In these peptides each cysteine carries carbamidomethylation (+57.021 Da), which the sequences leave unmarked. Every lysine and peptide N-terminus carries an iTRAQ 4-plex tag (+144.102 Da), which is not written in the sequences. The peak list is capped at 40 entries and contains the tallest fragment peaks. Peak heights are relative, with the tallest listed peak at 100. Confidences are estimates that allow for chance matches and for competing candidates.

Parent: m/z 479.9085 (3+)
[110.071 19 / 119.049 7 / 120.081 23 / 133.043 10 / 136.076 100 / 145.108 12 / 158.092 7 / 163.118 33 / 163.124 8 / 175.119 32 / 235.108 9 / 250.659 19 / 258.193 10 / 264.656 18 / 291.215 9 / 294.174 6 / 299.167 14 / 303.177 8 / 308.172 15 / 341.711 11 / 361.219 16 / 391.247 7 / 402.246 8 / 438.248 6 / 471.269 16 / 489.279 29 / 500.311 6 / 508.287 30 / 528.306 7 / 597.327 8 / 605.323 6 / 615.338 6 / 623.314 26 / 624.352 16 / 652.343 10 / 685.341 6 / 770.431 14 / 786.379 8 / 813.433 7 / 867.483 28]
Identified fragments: y1 175.119 | y3 361.219 | y4 508.287 | y5 623.314 | y6 786.379 | b1 258.193 | b4 489.279 | b5 652.343 | y1-NH3 158.092 | b4-H2O 471.269 | int FS 235.108 | immonium F 120.081 | immonium Y 136.076 | tag ion 145.108
Peptide call: LSSGYYDFSVR - 0.99
Modified residues: only the fixed ones
Theoretical neutral mass: 1436.7058 Da
Bonds covered: 7 of 10
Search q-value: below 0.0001
From protein: Dolichyl-diphosphooligosaccharide--protein glycosyltransferase subunit 2 (Rpn2, Q9DBG6)
Protein positions: 341-351
Protein's organism: Mus musculus
Order taken from the database: S2-G4, S9-V10

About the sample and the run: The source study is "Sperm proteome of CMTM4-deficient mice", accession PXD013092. The sample is from Mus musculus. Sample details: material: sperm; itraq mix: Cmtm4 knockout and wild type. Enzyme: trypsin. Note that the instrument was Q Exactive.